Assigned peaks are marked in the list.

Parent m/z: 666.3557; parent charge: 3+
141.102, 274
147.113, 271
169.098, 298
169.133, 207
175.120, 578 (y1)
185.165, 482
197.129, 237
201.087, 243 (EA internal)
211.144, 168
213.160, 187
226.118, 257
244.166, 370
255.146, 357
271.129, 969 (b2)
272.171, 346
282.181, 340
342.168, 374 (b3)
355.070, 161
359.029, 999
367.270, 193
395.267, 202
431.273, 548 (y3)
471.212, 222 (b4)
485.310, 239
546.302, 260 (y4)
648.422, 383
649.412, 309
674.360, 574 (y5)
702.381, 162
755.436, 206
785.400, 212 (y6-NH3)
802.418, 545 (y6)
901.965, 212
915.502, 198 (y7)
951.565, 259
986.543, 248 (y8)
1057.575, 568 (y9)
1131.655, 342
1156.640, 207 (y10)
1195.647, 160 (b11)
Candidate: (fo)-LEAEQNKVAALQQDKQR
Posterior probability: 90%
Modifications: formylation on the N-terminus
Elemental formula: C83H141N27O30
Theoretical neutral mass: 1996.0338 Da
Error: +5.8 ppm
Matched intensity: 44%
Bonds covered: 12 of 16
Protein: OmpA-like domain-containing protein (NITMOv2_2507, A0A0K2GD97)
Precursor neutral mass: 1996.045 Da
Residues the ladder does not order: L1-E2, Q5-K7, K15-Q16

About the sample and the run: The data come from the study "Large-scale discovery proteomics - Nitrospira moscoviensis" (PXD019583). Biological source: Nitrospira moscoviensis. Experimental condition: strain: M-1; genome: NZ_CP011801.1; material: cells; medium: NOB mineral salts medium with nitrite; setting: membrane bioreactor, steady state; extract: membrane protein fraction (DDM solubilised). Proteins were digested with trypsin. The data come from Q Exactive.